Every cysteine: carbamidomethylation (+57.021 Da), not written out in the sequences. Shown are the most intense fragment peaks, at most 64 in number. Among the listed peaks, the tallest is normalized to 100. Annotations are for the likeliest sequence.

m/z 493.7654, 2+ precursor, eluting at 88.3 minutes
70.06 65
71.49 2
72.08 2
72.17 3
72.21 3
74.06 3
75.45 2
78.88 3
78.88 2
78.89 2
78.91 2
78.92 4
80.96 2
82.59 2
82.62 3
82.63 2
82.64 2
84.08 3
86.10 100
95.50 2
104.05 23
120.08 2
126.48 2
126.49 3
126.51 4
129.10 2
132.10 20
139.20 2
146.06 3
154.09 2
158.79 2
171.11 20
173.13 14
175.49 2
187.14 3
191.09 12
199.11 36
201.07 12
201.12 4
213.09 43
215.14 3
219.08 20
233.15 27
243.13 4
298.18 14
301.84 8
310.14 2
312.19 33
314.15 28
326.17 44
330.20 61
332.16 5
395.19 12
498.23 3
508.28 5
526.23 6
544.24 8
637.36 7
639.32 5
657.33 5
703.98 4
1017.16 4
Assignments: {"imm P": 70.06, "imm T": 74.06, "imm L/I": 86.10, "imm M": 104.05, "y1": 132.10, "internal PT-CO": 171.11, "internal SI-CO": 173.13, "a2": 191.09, "internal PT": 199.11, "b2-H2O": 201.07, "internal SI": 201.12, "internal PD": 213.09, "y2-H2O": 215.14, "b2": 219.08, "y2": 233.15, "internal SIP": 298.18, "y3-H2O": 312.19, "b3-H2O": 314.15, "internal IPD": 326.17, "y3": 330.20, "b3": 332.16, "b5-H2O": 526.23, "b5": 544.24, "y6-H2O": 637.36, "b6-H2O": 639.32, "b6": 657.33}
Candidate sequences:
1) MSIPDIPTL	99%
PTMs: none; Elemental formula: C44H75N9O14S; Calculated monoisotopic mass: 985.5154 Da; Share of listed intensity explained: 84%; Bond coverage: 6 of 8; Taxon: Sordaria macrospora; Measured neutral mass: 985.516 Da; Cleavage: one end was not made by the enzyme

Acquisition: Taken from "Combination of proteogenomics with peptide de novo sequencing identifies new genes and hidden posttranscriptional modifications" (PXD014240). This one is from Sordaria macrospora. Sample details: strain: R19027 (wild type); genotype: wild type; genome: PRJNA391581; material: mycelium; time: 7 days; medium: BMM liquid medium; method: trypsin digestion, pH 8. Cleaved with trypsin.